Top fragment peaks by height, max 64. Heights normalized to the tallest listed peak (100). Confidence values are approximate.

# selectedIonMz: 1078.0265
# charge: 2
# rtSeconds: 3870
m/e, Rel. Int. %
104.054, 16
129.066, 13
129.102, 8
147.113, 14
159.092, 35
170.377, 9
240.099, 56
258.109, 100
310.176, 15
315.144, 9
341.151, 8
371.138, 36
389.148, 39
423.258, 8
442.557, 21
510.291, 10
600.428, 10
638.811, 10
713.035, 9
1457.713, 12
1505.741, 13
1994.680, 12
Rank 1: EQMIWQQTATADELSIYK
Conf.: 90%
Other contenders: n/a
Modified residues: none
Precursor error: +3.8 ppm
Intensity explained: 75%
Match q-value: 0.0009
Protein: Outer membrane efflux protein (HMPREF9195_01034, A0AA87TF86)
Neutral mass: 2154.038 Da
Labelled peaks:
y1 +K	147.113
y2 +Y	310.176
y3 +I	423.258
y4 +S	510.291
b2 +EQ	258.109
b3 +M	389.148
y1-H2O	129.102
b2-H2O	240.099
b3-H2O	371.138
int WQ	315.144
immonium M	104.054
immonium W	159.092

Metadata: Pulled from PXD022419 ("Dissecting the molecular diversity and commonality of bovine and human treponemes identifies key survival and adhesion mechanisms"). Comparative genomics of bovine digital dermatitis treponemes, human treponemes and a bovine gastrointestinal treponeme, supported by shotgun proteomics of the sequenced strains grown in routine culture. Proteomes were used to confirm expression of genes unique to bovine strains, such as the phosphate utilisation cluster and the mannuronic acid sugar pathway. Recorded for this sample: material: cell pellet. Protein digestion was performed with trypsin. Spectra from Q Exactive.